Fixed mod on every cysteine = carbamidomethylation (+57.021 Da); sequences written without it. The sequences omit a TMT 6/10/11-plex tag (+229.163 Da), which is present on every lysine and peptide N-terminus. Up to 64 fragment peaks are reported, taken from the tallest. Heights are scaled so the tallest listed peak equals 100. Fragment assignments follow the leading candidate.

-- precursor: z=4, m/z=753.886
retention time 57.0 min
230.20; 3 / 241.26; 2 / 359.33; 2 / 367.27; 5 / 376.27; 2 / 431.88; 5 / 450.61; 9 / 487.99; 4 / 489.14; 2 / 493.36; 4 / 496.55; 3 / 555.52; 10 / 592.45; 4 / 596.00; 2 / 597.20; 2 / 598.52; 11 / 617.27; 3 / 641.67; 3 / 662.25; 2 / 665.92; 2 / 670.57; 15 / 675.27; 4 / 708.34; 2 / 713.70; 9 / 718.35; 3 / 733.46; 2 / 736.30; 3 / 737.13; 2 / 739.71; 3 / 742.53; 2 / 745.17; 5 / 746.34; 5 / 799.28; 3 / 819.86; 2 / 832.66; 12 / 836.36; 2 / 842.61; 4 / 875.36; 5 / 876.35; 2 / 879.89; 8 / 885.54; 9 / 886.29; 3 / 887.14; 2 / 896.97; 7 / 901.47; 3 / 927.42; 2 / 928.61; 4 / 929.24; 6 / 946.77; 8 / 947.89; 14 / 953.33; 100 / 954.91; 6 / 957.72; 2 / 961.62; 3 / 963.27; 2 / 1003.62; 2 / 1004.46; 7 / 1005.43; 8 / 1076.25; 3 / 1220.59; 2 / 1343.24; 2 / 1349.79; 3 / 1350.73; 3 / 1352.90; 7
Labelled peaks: 953.33 -> y(10)-NH3²⁺; 670.57 -> y(11)³⁺; 832.66 -> y(8)²⁺; 598.52 -> y(9)³⁺; 555.52 -> y(8)³⁺; 713.70 -> y(12)³⁺; 885.54 -> y(16)³⁺; 1005.43 -> y(11)²⁺; 896.97 -> y(9)²⁺; 1004.46 -> b(6); 431.88 -> y(3)²⁺; 367.27 -> y(2)²⁺; 875.36 -> b(5); 617.27 -> b(3); 1076.25 -> b(14)²⁺; 961.62 -> y(10)²⁺; 876.35 -> b(5) M+1; 1220.59 -> b(8); 376.27 -> y(1); 733.46 -> y(2)
Peptide matches:
* EEEEEESEEGEEKEEKK: almost certain
Modifications: only the fixed ones
Theoretical neutral mass: 3011.5118 Da
Intensity explained: 58%
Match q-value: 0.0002
Protein: Uncharacterized protein (PAPYR_6373, A0ABQ8UFF5)
Species: Paratrimastix pyriformis
Stretches of unproven order: G10-E14

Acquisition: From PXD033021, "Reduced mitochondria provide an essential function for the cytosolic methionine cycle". Sample from Paratrimastix pyriformis. Sample conditions: material: cells; tmt channels: differential centrifugation subcellular fractions (LOPIT). Enzyme used for proteolysis: trypsin. The measurements used Orbitrap Fusion as the mass spectrometer and CID for fragmentation. Fragment masses are of low resolution, good to about 0.5 m/z.